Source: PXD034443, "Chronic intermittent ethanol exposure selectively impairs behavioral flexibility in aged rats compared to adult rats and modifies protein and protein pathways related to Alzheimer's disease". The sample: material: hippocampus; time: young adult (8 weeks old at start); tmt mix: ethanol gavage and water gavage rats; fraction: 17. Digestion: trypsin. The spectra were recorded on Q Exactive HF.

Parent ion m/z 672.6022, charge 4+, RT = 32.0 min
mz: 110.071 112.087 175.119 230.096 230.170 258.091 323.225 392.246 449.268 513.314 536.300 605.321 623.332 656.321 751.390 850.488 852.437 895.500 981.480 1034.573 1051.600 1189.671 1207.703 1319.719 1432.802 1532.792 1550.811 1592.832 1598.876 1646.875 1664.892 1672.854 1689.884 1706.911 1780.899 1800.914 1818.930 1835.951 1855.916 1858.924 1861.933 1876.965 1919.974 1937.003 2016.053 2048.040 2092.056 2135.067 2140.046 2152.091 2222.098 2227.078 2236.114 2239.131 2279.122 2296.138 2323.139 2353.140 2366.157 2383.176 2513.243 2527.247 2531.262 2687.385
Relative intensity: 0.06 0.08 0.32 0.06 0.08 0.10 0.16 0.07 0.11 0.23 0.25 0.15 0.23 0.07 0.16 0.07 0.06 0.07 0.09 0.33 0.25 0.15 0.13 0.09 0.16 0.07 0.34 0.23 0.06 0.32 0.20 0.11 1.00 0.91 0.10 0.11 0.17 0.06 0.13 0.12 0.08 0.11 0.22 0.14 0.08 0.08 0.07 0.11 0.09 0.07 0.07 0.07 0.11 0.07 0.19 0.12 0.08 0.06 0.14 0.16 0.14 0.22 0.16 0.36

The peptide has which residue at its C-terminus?
Arginine, i.e. R.

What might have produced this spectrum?
(tmtpro)-SGSSQTEPC(cam)LERPSPTRPLQR
P(correct): 99%

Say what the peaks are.
112.087 imm(R-NH3), 175.119 y1, 230.096 internal-PC(cam)-CO, 258.091 internal-PC(cam), 392.246 b1, 449.268 b2, 513.314 y4, 536.300 b3, 605.321 b4-H2O, 623.332 b4, 656.321 internal-PC(cam)LER, 751.390 b5, 850.488 y7-NH3, 852.437 b6, 981.480 b7, 1034.573 y9-NH3, 1051.600 y9, 1207.703 y10, 1319.719 y11-NH3, 1432.802 y12-NH3, 1592.832 y13-NH3, 1689.884 y14-NH3, 1706.911 y14, 1818.930 y15-NH3, 1835.951 y15, 1919.974 y16-NH3, 1937.003 y16, 2048.040 y17-NH3, 2135.067 y18-NH3, 2152.091 y18, 2222.098 y19-NH3, 2239.131 y19, 2279.122 y20-NH3, 2296.138 y20, 2687.385 precursor